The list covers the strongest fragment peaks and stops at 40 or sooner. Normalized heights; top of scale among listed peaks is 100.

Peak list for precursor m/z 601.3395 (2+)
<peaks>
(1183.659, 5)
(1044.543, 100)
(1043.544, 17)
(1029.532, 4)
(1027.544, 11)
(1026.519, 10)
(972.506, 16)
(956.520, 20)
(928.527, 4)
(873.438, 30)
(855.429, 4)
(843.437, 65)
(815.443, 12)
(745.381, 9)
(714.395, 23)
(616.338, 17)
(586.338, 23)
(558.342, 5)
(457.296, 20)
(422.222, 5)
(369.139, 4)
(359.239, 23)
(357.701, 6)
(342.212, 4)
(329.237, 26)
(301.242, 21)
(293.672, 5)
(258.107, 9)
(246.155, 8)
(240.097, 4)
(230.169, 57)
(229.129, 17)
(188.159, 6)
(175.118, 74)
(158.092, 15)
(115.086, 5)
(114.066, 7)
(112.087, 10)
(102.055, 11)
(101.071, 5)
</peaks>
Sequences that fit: {"(tmt)-VQEQEIAR": 0.99}
Mods: a TMT 6/10/11-plex tag on the N-terminus
Molecular formula: C48[13C]4H89N14[15N]O17
Theoretical neutral mass: 1200.6665 Da
Precursor error: -1.7 ppm
Explained intensity: 72%
Bonds covered: 7 of 7
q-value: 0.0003
From protein: Band 7 domain-containing protein (NEMVEDRAFT_v1g160746, A7RMZ4)
Residues: 269-276
Fragment annotation:
- 101.071: imm. Q
- 102.055: imm. E
- 112.087: imm. R-NH3
- 158.092: y1-NH3
- 175.118: y1
- 229.129: y2-NH3
- 230.169: tag ion
- 240.097: int(QE-H2O)
- 246.155: y2
- 258.107: int(QE)
- 301.242: a1
- 329.237: b1
- 342.212: y3-NH3
- 359.239: y3
- 457.296: b2
- 558.342: a3
- 586.338: b3
- 616.338: y5
- 714.395: b4
- 745.381: y6
- 815.443: a5
- 843.437: b5
- 855.429: y7-H2O
- 873.438: y7
- 928.527: a6
- 956.520: b6

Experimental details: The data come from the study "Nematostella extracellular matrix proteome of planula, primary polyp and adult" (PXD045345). Taxonomy: Nematostella vectensis. Recorded for this sample: material: decellularized mesoglea (extracellular matrix). Digestion: trypsin. Spectrometer: Q Exactive.